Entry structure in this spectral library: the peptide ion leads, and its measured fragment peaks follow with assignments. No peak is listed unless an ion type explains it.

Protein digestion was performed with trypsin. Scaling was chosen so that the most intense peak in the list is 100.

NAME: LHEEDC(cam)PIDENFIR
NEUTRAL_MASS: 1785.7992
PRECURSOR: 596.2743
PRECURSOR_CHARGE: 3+
Mass	Int.	Annotation
793.3835	100	y6
183.1489	63	int PI-CO
784.2952	55	b6
678.3577	28	y5
251.1502	23	b2
175.1189	18	y1
624.2597	15	b5
211.1444	9	int PI
133.0430	9	immonium C(cam)
549.3149	9	y4
380.1929	7	b3
326.1731	6	int PID
660.3403	6	y5-H2O
P(correct): 99%

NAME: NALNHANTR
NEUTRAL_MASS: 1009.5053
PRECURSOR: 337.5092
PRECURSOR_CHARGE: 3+
Mass	Int.	Annotation
86.0965	100	immonium L/I
461.2468	83	y4
356.6779	72	y6^2+
299.6564	71	y5^2+
87.0554	66	a1
175.1192	54	y1
110.0714	54	immonium H
348.1646	52	y6-NH3^2+
158.0928	47	a2
390.2075	36	y3
598.3046	22	y5
252.1096	20	int NH
74.0602	20	immonium T
404.7053	15	y7-NH3^2+
276.1661	14	y2
P(correct): 99%

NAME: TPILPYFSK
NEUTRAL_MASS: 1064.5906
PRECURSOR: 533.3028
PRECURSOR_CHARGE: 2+
Mass	Int.	Annotation
86.0964	100	immonium L/I
641.3287	48	y5
183.1490	38	int PI-CO
171.1127	27	a2
211.1442	25	int PI
754.4120	24	y6
120.0807	24	immonium F
129.1021	23	y1-H2O
199.1078	21	b2
312.1919	18	b3
84.0808	17	immonium K-NH3
74.0601	17	a1
261.1239	16	int PY
147.1126	14	y1
381.2137	14	y3
136.0756	14	immonium Y
234.1447	13	y2
408.1922	11	int PYF
324.2291	8	int PIL
867.4982	8	y7
130.0863	8	y1-NH3
233.1282	7	int PY-CO
294.1810	6	b3-H2O
425.2756	6	b4
495.2245	5	int PYFS
544.2747	4	y4
216.1339	4	y2-H2O
P(correct): 99%

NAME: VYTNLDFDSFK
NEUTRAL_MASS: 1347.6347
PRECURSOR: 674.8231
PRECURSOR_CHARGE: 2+
Mass	Int.	Annotation
136.0755	100	immonium Y
235.1437	54	a2
1086.5073	19	y9
263.1385	17	b2
120.0805	17	immonium F
643.3072	16	y5
147.1123	14	y1
129.1021	14	y1-H2O
758.3347	12	y6
871.4188	12	y7
381.2126	11	y3
985.4613	10	y8
216.0975	9	int TN
496.2368	8	y4
229.1176	6	int LD
343.1592	6	int NLD
130.0862	5	y1-NH3
265.1171	5	int YT
228.1330	4	int NL
294.1816	4	y2
237.1222	4	int YT-CO
201.1230	3	int LD-CO
P(correct): 99%

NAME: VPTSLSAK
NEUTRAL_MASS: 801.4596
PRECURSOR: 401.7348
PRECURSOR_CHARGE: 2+
Mass	Int.	Annotation
802.4667	100	parent
703.3975	99	y7
606.3448	75	y6
505.2950	23	y5
305.1783	9	y3
197.1271	8	b2
169.1313	5	a2
588.3337	5	y6-H2O
199.1060	5	int PT
418.2651	4	y4
685.3873	3	y7-H2O
129.1030	3	y1-H2O
268.1263	3	int PTS-H2O
147.1128	3	y1
218.1466	3	y2
171.1115	3	int PT-CO
286.1378	2	int PTS
486.2543	2	int PTSLS
298.1792	1	b3
P(correct): 99%